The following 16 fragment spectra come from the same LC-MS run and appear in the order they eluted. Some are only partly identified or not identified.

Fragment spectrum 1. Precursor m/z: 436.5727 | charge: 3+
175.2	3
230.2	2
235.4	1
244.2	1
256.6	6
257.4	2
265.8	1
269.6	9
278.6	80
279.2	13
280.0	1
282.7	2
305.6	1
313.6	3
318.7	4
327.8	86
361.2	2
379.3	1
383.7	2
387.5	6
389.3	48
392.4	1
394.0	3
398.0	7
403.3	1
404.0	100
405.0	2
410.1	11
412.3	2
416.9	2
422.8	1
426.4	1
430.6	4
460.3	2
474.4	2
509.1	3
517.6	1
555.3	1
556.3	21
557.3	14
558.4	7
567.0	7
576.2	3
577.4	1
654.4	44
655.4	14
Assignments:
y1 +R: 175.2
y5 2+: 279.2
b6 2+: 474.4
b3-H3PO4: 556.3
y6 2+ or b3 2+: 327.8
y6 or b3: 654.4
parent-H3PO4 3+: 404.0
Ranked matches:
#1 (+229.16)-RTS(+79.97)PPVSVR, 0.98

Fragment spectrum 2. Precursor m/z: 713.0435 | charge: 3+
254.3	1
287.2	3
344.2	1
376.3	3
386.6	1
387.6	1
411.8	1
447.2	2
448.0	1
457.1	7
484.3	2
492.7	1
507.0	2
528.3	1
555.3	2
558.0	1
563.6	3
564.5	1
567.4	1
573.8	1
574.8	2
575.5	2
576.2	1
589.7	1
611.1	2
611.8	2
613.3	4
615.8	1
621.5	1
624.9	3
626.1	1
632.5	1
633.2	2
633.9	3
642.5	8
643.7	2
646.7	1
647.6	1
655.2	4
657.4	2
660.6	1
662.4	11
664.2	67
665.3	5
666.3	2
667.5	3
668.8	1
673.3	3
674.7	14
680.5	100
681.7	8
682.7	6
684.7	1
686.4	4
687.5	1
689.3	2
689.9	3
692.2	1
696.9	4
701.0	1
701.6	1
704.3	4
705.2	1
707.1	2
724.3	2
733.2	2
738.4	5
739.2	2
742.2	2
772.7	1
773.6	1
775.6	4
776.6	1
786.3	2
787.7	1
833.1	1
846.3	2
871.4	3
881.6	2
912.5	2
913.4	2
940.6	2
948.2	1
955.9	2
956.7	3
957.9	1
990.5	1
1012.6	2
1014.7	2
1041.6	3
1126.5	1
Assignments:
y1 +K(+229.16): 376.3
y4 +SQA: 662.4
y5 +L: 775.6
b8 2+: 613.3
b13 2+: 881.6
b4-H3PO4: 657.4
b9-H3PO4 2+: 633.2
b10-H3PO4 2+: 689.3
b11-H3PO4 2+: 733.2
parent-H3PO4 3+: 680.5
y5 isotope: 776.6
Ranked matches:
#1 (+229.16)-RTS(+79.97)TQENVHLSQAK(+229.16), 0.45
#2 (+229.16)-RT(+79.97)STQENVHLSQAK(+229.16), 0.30
#3 (+229.16)-RTST(+79.97)QENVHLSQAK(+229.16), 0.20
The doubt is over which residue is modified.

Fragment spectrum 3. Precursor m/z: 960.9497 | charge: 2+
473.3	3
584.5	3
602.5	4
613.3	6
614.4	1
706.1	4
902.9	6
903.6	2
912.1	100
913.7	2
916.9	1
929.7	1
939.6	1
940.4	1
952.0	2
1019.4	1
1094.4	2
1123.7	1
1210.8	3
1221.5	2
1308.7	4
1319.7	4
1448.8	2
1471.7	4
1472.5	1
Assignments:
y2 +PK(+229.16): 473.3
y3 +E: 602.5
y9: 1308.7
b3 +(+229.16)-MHD: 613.3
b9: 1319.7
b10 +E: 1448.8
y3-H2O: 584.5
y8-H3PO4: 1123.7
y9-H3PO4: 1210.8
b7-H3PO4: 1019.4
parent-H3PO4 2+: 912.1
parent-H2O 2+: 952.0
b3 isotope: 614.4
Ranked matches:
#1 (+229.16)-MHDSHLS(+79.97)SDEPK(+229.16), 0.50
#2 (+229.16)-MHDS(+79.97)HLSSDEPK(+229.16), 0.20
#3 (+229.16)-MHDSHLSS(+79.97)DEPK(+229.16), 0.15
The doubt is over which residue is modified.

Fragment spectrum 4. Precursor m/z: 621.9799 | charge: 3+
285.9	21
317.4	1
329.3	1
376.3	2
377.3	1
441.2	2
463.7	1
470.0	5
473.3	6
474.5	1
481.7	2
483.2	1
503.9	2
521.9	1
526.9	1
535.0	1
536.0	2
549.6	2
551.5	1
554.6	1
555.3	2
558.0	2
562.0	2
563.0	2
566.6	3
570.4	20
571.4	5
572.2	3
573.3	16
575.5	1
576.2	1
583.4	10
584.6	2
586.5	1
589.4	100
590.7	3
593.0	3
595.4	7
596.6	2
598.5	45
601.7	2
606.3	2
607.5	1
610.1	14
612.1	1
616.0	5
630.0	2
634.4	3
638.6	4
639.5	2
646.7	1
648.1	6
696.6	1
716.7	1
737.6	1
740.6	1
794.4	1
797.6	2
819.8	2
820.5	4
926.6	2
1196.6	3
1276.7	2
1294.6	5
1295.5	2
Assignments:
y1 +K(+229.16): 376.3
y2 +P: 473.3
y3 +P: 570.4
y3 2+: 285.9
y7 2+: 470.0
y10 2+ +AGE: 598.5
b8: 926.6
b12: 1294.6
b12-H3PO4: 1196.6
parent-H3PO4 3+: 589.4
y2 isotope: 474.5
y3 isotope: 571.4
b12 isotope: 1295.5
Ranked matches:
#1 (+229.16)-SPGTPAGEGSGS(+79.97)PPK(+229.16), 0.65
#2 (+229.16)-SPGTPAGEGS(+79.97)GSPPK(+229.16), 0.35
The doubt is over which residue is modified.

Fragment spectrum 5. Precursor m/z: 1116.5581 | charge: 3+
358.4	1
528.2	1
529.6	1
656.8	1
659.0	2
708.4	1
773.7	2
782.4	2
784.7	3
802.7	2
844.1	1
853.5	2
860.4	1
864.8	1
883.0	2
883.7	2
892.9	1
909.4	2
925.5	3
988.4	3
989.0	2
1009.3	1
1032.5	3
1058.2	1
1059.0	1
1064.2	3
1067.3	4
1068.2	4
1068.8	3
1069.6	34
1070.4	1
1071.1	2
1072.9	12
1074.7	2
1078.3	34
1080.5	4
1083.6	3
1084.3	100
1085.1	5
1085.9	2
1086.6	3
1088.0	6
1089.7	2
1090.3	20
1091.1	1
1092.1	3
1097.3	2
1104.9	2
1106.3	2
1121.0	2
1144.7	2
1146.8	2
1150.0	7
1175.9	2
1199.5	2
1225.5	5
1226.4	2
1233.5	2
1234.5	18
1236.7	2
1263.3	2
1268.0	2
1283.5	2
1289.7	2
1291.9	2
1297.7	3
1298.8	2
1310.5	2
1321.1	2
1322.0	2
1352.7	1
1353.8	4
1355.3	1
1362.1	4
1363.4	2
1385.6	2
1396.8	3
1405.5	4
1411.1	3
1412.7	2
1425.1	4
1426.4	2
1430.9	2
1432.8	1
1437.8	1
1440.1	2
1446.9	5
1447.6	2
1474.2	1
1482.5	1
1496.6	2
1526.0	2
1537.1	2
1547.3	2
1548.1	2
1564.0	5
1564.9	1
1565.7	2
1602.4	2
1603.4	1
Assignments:
y12: 1144.7
y19 2+: 988.4
y21 2+ +PA: 1072.9
y22 2+ +P: 1121.0
y26 2+: 1297.7
y11-H2O: 1069.6
b7-H2O: 1032.5
b8-NH3: 1090.3
parent-H3PO4 3+: 1084.3
y11-H2O isotope: 1070.4
b8-NH3 isotope: 1091.1
Ranked matches:
#1 (+229.16)-QTS(+79.97)QQPAGPPAQQRPPPQGGPPQPGPGPQR, 0.60
#2 (+229.16)-QT(+79.97)SQQPAGPPAQQRPPPQGGPPQPGPGPQR, 0.40
The doubt is over which residue is modified.

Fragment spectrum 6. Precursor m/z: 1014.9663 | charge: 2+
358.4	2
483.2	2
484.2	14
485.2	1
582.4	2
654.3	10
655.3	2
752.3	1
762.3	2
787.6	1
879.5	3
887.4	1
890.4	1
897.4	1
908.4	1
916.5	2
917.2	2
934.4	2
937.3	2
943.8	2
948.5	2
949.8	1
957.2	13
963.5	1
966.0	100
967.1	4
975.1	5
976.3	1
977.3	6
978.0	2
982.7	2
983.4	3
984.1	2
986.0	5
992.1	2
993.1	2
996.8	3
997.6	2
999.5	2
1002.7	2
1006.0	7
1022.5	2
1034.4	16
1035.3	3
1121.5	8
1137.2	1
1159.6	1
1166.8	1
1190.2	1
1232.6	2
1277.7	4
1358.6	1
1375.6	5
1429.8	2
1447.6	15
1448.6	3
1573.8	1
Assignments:
y6: 654.3
y10: 1034.4
y11 +S: 1121.5
y14 +PTQ: 1447.6
b11: 1375.6
y14-H2O: 1429.8
b3-H3PO4: 484.2
b7-H3PO4: 897.4
b7-H2O: 977.3
b11-H3PO4: 1277.7
parent-H3PO4 2+: 966.0
parent-H2O 2+: 1006.0
b3-H3PO4 isotope: 485.2
y6 isotope: 655.3
y10 isotope: 1035.3
Ranked matches:
#1 (+229.16)-QGS(+79.97)PTQSPPADTSFGSR, 0.90

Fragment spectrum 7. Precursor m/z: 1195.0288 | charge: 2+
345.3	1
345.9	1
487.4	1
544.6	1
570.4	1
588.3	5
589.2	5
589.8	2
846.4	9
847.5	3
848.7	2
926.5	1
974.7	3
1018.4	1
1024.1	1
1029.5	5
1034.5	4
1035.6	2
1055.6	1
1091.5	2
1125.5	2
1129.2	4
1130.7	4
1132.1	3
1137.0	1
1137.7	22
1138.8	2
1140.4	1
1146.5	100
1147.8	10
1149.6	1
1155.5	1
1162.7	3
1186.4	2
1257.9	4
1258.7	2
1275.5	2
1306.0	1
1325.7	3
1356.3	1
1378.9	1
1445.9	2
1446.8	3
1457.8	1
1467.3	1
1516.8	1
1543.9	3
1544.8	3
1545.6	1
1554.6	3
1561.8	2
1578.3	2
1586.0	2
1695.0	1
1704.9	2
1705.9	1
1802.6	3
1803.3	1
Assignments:
y5: 588.3
y9: 1034.5
y13: 1543.9
b6: 846.4
y13-H3PO4: 1445.9
y16-H3PO4: 1802.6
parent-H3PO4 2+: 1146.5
b6 isotope: 847.5
y9 isotope: 1035.6
Ranked matches:
#1 (+229.16)-DSGLEDGRES(+79.97)PSFDTPSQR, 0.70
#2 (+229.16)-DSGLEDGRESPS(+79.97)FDTPSQR, 0.10
#3 (+229.16)-DSGLEDGRESPSFDT(+79.97)PSQR, 0.05
The doubt is over which residue is modified.

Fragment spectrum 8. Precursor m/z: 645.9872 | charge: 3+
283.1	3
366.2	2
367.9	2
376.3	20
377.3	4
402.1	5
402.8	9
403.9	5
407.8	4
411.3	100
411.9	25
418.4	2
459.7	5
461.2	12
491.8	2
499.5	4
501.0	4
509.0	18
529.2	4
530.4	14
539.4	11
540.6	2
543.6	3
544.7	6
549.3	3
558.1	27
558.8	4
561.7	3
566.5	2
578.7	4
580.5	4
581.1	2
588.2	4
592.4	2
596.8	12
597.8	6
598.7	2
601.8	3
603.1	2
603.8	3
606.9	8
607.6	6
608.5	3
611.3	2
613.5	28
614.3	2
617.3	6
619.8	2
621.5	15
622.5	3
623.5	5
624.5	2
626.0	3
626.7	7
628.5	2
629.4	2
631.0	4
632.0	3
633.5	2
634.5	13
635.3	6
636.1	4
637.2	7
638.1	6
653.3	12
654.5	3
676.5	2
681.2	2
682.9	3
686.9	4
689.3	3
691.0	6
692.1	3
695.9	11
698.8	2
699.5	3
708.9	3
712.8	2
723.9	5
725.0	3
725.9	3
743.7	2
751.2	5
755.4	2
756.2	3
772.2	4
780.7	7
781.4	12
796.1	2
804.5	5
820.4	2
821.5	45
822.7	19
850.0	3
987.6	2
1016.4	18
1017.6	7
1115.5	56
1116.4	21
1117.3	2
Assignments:
y1 +K(+229.16): 376.3
y2 +Y: 539.4
y3 +N: 653.3
y5 +PA: 821.5
y5 2+: 411.3
y6 2+ +V: 461.2
y8 2+ +S(+79.97)D: 601.8
b7: 1016.4
b7 2+: 509.0
b8 +V: 1115.5
b9-H3PO4 2+ or b8 2+: 558.1
parent-H3PO4 3+: 613.5
y1 isotope: 377.3
y5 isotope: 822.7
b8 isotope: 1116.4
Ranked matches:
#1 (+229.16)-SQSTTS(+79.97)DVPANYK(+229.16), 0.35
#2 (+229.16)-SQSTT(+79.97)SDVPANYK(+229.16), 0.30
#3 (+229.16)-SQS(+79.97)TTSDVPANYK(+229.16), 0.15
#4 (+229.16)-S(+79.97)QSTTSDVPANYK(+229.16), 0.05
The doubt is over which residue is modified.

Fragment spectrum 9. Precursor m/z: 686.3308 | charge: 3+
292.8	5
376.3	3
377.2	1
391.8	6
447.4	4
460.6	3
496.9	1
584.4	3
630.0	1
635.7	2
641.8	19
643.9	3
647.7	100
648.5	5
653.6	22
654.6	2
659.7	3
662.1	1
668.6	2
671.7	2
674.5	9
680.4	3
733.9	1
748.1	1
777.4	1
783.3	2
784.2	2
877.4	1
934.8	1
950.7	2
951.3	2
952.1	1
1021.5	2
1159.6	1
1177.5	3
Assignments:
y1 +K(+229.16): 376.3
y2 +A: 447.4
y3 +H: 584.4
y3 2+: 292.8
y5 2+ +PT: 391.8
b7: 1021.5
b9-H3PO4: 1177.5
parent-H3PO4 3+: 653.6
parent-H2O 3+: 680.4
Ranked matches:
#1 (+229.16)-FYYSSGSSS(+79.97)PTHAK(+229.16), 0.70
#2 (+229.16)-FYYSSGSS(+79.97)SPTHAK(+229.16), 0.20
The doubt is over which residue is modified.

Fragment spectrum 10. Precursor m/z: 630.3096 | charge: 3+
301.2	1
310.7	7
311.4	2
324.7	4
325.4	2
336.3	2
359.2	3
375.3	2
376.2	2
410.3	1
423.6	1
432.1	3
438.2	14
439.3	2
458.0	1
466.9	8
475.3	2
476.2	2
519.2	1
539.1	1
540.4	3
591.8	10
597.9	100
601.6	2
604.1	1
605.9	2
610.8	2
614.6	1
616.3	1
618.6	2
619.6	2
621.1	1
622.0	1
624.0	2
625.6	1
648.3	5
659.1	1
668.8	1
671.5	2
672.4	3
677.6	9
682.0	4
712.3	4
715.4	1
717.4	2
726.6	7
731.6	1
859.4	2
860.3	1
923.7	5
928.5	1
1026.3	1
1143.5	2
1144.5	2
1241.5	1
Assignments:
y6: 712.3
y7 +F: 859.4
y12 2+: 726.6
b2 +(+229.16)-AH: 438.2
b4 +PL: 648.3
b4 2+: 324.7
b6 2+ +SQ: 432.1
y10-H3PO4: 1143.5
b7-H3PO4 2+: 466.9
b8-H3PO4 2+: 540.4
y12-H3PO4 2+ or y11 2+: 677.6
parent-H3PO4 3+: 597.9
b2 isotope: 439.3
y7 isotope: 860.3
y10-H3PO4 isotope: 1144.5
Ranked matches:
#1 (+229.16)-AHPLSQS(+79.97)FSSYSIR, 0.55
#2 (+229.16)-AHPLS(+79.97)QSFSSYSIR, 0.40
The doubt is over which residue is modified.

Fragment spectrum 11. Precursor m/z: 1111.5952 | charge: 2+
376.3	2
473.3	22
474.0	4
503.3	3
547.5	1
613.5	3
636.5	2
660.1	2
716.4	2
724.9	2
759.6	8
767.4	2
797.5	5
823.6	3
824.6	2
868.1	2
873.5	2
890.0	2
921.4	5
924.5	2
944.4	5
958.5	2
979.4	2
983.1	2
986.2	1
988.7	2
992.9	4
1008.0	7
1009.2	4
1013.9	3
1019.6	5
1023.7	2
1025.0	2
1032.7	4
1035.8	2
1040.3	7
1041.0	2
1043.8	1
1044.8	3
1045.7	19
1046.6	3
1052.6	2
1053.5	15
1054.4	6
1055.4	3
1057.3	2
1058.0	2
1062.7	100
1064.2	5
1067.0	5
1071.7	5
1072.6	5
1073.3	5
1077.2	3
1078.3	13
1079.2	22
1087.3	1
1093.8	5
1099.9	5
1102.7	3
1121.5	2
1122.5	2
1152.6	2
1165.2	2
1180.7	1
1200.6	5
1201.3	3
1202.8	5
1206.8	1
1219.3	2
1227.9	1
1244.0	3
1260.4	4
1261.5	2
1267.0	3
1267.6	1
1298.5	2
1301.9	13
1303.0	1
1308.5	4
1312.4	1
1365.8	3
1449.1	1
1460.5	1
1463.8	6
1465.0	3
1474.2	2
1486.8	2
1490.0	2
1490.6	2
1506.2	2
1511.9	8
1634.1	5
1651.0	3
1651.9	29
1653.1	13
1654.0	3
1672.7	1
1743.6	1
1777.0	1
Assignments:
y2 +PK(+229.16): 473.3
y6: 921.4
y11: 1463.8
b5: 759.6
b6 +N: 873.5
b8 +AQ: 1072.6
b9 +Q: 1200.6
b10 +T: 1301.9
b12 +PL: 1511.9
y3-H2O: 636.5
y4-H3PO4: 613.5
y6-H3PO4: 823.6
y7-H3PO4: 924.5
y9-H3PO4: 1180.7
y11-H3PO4: 1365.8
b14-H3PO4: 1651.9
parent-H3PO4 2+: 1062.7
parent-H2O 2+: 1102.7
b10 isotope: 1303.0
b14-H3PO4 isotope: 1653.1
Ranked matches:
#1 (+229.16)-SETLVNAQQTPLGT(+79.97)PK(+229.16), 0.99

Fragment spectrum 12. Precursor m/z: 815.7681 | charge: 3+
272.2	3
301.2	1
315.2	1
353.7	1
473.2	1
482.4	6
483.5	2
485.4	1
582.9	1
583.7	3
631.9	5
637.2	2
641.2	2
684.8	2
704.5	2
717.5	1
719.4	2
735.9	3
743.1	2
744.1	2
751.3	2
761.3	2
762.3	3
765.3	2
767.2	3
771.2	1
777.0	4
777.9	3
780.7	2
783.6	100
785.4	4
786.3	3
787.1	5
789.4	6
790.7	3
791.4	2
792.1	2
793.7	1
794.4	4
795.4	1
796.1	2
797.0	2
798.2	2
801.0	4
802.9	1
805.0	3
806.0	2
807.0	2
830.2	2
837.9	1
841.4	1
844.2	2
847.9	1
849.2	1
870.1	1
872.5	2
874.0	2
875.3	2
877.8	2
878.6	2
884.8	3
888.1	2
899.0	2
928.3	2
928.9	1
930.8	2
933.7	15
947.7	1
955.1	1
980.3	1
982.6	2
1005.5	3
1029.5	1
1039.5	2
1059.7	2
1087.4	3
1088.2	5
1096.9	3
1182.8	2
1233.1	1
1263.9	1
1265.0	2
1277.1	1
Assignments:
y2 +PR: 272.2
y4 +PI: 482.4
b5: 761.3
b15-H3PO4 2+: 933.7
parent-H3PO4 3+: 783.6
y4 isotope: 483.5
Ranked matches:
#1 (+229.16)-VTYPAPPQVPPTRYS(+79.97)PIPR, 0.98

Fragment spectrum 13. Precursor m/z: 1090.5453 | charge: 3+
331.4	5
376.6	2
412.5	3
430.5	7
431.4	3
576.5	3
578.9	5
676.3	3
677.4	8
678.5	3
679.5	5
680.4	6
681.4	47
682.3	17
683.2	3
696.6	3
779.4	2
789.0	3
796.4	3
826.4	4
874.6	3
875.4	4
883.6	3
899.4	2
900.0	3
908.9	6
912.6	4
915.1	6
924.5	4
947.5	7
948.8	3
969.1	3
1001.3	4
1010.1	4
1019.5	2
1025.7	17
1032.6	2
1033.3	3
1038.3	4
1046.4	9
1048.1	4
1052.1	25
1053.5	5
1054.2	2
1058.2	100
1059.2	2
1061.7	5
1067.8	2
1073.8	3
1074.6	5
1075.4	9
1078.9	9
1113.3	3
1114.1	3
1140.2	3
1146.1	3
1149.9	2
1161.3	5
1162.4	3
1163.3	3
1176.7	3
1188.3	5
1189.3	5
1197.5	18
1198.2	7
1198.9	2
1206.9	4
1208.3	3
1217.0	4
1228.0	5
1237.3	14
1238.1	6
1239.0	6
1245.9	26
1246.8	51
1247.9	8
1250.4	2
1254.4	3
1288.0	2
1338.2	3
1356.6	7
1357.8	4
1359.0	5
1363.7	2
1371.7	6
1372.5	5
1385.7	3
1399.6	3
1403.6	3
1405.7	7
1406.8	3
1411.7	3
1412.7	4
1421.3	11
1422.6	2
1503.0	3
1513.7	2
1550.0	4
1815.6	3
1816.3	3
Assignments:
y4: 677.4
y7 +QAA: 947.5
y9 +ND: 1176.7
y12 +ATG: 1405.7
y22 2+: 1245.9
b5: 779.4
y22-H2O 2+: 1237.3
b5-H3PO4: 681.4
b7-H3PO4: 875.4
b11-H3PO4: 1356.6
b20-H3PO4 2+: 1113.3
y21 2+ or y22-H3PO4 2+: 1197.5
parent-H3PO4 3+: 1058.2
y4 isotope: 678.5
b5-H3PO4 isotope: 682.3
b11-H3PO4 isotope: 1357.8
y12 isotope: 1406.8
Ranked matches:
#1 (+229.16)-TVPAT(+79.97)PPRTGS(+79.97)PLTVATGNDQAATEAK(+229.16), 0.55
#2 (+229.16)-TVPATPPRTGS(+79.97)PLT(+79.97)VATGNDQAATEAK(+229.16), 0.10
#3 (+229.16)-TVPATPPRT(+79.97)GS(+79.97)PLTVATGNDQAATEAK(+229.16), 0.10
#4 (+229.16)-TVPAT(+79.97)PPRTGSPLT(+79.97)VATGNDQAATEAK(+229.16), 0.05
The doubt is over which residue is modified.

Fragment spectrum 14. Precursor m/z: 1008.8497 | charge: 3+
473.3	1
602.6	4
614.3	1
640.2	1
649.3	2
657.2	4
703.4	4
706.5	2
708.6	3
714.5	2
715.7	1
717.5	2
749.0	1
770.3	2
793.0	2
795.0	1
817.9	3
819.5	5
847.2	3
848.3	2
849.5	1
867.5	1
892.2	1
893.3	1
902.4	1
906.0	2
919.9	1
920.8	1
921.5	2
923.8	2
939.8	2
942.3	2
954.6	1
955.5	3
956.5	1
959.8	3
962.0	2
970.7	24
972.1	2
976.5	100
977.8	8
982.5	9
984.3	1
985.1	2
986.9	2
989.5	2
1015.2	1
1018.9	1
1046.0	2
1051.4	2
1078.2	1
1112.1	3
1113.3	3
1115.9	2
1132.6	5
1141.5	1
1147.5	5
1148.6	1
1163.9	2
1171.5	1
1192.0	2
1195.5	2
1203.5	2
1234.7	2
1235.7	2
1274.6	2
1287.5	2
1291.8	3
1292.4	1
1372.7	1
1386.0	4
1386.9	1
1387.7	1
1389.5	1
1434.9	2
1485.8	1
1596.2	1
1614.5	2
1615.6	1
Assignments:
y3 +PEK(+229.16): 602.6
y4 +T: 703.4
b5: 717.5
b8 +MWI: 1147.5
b9 +S: 1234.7
b10 +G: 1291.8
y19-H3PO4 2+: 1192.0
parent-H3PO4 3+: 976.5
b8 isotope: 1148.6
Ranked matches:
#1 (+229.16)-GEETAMWISGPGPAPSK(+229.16)S(+79.97)TPEK(+229.16), 0.65
#2 (+229.16)-GEETAMWISGPGPAPSK(+229.16)ST(+79.97)PEK(+229.16), 0.25
The doubt is over which residue is modified.

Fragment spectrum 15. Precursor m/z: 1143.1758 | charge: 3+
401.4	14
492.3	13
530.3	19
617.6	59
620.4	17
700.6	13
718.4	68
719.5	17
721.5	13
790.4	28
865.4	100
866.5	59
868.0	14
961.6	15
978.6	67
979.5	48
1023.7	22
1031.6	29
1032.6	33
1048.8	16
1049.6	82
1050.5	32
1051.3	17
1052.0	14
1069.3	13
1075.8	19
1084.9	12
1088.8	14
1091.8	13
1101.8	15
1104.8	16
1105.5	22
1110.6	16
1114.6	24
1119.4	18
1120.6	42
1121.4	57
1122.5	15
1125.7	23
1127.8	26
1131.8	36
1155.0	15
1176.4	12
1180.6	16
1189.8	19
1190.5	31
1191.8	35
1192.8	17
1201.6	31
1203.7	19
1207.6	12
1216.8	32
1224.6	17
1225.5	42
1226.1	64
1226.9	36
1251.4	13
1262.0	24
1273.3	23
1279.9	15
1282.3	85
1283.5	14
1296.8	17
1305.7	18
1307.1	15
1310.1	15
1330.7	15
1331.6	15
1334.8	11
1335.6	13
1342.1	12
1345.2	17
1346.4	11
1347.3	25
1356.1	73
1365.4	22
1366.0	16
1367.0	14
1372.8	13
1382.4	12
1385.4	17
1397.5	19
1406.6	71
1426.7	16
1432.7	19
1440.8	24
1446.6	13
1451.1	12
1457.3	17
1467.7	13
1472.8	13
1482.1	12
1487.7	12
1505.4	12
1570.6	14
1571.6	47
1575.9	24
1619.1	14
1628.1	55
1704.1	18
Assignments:
y3 +LLR: 401.4
y4 +E: 530.3
y5 +S: 617.6
y6 +T: 718.4
y7 +F: 865.4
y8 +L: 978.6
y9 +A: 1049.6
y10 +A: 1120.6
y11 +A: 1191.8
b2 +(+229.16)-VY: 492.3
b3 +Q: 620.4
b4 +T: 721.5
b8: 1201.6
b9 +E: 1330.7
b16 2+: 1075.8
b20 2+: 1225.5
b21 2+ +L: 1282.3
b23 2+ +FT: 1406.6
y8-NH3: 961.6
b5-H3PO4: 790.4
b20-H2O 2+: 1216.8
b21-H2O 2+: 1273.3
b24-H2O 2+: 1440.8
y6 isotope: 719.5
y7 isotope: 866.5
y8 isotope: 979.5
y9 isotope: 1050.5
y11 isotope: 1192.8
b9 isotope: 1331.6
Ranked matches:
#1 (+229.16)-VYQTS(+79.97)PTDEDEEDDESSAAALFTSELLR, 0.80
#2 (+229.16)-VYQTSPTDEDEEDDES(+79.97)SAAALFTSELLR, 0.05
The doubt is over which residue is modified.

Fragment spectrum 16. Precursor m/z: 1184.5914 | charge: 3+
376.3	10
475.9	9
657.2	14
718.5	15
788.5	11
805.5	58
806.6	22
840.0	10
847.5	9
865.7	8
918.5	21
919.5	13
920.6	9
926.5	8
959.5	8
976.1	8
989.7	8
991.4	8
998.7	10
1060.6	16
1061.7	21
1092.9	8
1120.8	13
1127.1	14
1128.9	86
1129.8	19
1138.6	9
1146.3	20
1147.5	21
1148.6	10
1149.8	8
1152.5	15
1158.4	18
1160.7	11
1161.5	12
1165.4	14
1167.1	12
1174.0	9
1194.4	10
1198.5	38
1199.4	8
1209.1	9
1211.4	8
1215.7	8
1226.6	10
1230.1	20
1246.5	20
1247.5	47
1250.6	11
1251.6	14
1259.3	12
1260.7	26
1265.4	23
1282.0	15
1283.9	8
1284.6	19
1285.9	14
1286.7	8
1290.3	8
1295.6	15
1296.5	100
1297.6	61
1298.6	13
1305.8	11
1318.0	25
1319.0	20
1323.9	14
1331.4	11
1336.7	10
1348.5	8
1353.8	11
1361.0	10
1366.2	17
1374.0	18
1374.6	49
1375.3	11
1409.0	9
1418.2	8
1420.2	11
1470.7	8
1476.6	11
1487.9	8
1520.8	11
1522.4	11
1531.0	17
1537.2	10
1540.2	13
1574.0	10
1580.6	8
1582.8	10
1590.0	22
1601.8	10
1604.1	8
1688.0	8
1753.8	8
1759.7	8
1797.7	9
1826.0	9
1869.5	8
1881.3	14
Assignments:
y1 +K(+229.16): 376.3
y4 +NDL: 718.5
y5 +S: 805.5
y6 +I: 918.5
y7 +A: 989.7
y8 +A: 1060.6
y11 +SQV: 1374.6
y12 +L: 1487.9
y19 2+: 1128.9
y20 2+ +M: 1194.4
y21 2+ +L: 1250.6
y24 2+ +SGS: 1366.2
y27 2+ +S(+79.97)SS: 1537.2
b9: 1165.4
b10 +M: 1296.5
b21 2+: 1246.5
b22 2+ +A: 1282.0
b23 2+ +A: 1318.0
b24 2+ +I: 1374.0
b9-H2O: 1147.5
b10-H3PO4: 1198.5
b11-H3PO4: 1295.6
b16-H3PO4 2+: 926.5
y5 isotope: 806.6
y6 isotope: 919.5
b9-H2O isotope: 1148.6
b10-H3PO4 isotope: 1199.4
b10 isotope: 1297.6
Ranked matches:
#1 (+229.16)-SYS(+79.97)SSSGSLMPSLENLDLSQVAAISNDLK(+229.16), 0.25
#2 (+229.16)-SYSS(+79.97)SSGSLMPSLENLDLSQVAAISNDLK(+229.16), 0.20
#3 (+229.16)-SYSSS(+79.97)SGSLMPSLENLDLSQVAAISNDLK(+229.16), 0.20
#4 (+229.16)-SYSSSS(+79.97)GSLMPSLENLDLSQVAAISNDLK(+229.16), 0.15
The doubt is over which residue is modified.

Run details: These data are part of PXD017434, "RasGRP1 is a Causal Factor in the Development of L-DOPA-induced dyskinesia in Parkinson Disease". Organism(s): Mus musculus. Recorded for this sample: material: striatum; treatment: L-DOPA; extract: phosphopeptide enrichment (Fe-NTA). The protein sample was treated with trypsin for digestion. How were the spectra acquired? On Orbitrap Fusion, using CID. Low-resolution MS/MS; allow 0.5 m/z on fragment masses.